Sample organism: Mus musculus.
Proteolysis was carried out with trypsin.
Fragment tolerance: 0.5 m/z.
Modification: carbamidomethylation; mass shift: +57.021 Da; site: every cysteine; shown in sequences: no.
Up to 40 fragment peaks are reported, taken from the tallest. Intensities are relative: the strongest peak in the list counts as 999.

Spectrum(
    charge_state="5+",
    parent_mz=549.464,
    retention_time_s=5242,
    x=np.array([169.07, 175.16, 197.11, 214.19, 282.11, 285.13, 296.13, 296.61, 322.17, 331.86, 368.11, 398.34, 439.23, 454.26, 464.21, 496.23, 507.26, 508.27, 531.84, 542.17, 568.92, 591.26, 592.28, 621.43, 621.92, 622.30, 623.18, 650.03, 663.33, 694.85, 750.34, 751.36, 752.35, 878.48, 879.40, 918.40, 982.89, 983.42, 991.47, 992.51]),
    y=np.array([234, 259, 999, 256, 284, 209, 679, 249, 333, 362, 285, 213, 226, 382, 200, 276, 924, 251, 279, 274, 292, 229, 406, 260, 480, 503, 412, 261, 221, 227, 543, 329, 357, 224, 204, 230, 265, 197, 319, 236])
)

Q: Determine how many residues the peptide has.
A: 23 amino acid residues.

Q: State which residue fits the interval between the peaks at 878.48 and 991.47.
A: They sit 112.99 apart, and that matches leucine or isoleucine (L/I) (residue mass 113.08).

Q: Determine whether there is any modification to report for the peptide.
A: No modification to report.

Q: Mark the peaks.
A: 175.16 y1 +R, 322.17 y2 +F, 507.26 y4 +GQ, 622.30 y5 +D, 750.34 y6 +Q, 878.48 y7 +K, 991.47 y8 +L, 694.85 y11++ +FHI, 918.40 y15++, 982.89 y16++ +E, 454.26 b4-H2O, 591.26 b5-H2O, 592.28 b5-NH3, 663.33 b6-NH3, 214.19 a2, 496.23 y8++ or y12-H2O+++, 508.27 y4 13C, 751.36 y6 13C, 992.51 y8 13C

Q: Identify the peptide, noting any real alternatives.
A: {"QLTEHAVEGDCDFHILKQDGQFR": "confident"}

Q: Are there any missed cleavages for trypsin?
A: The enzyme failed to cut after K17, giving a count of 1.

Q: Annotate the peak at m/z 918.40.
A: At m/z 918.40 the ion is y15++, which denotes the last 15 residues (GDCDFHILKQDGQFR), charge 2+.

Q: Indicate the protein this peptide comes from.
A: Alpha-2-HS-glycoprotein (Ahsg, P29699), residues 104 to 126.

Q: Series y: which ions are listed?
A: y1, y2, y4, y5, y6, y7, y8, y11, y15 and y16.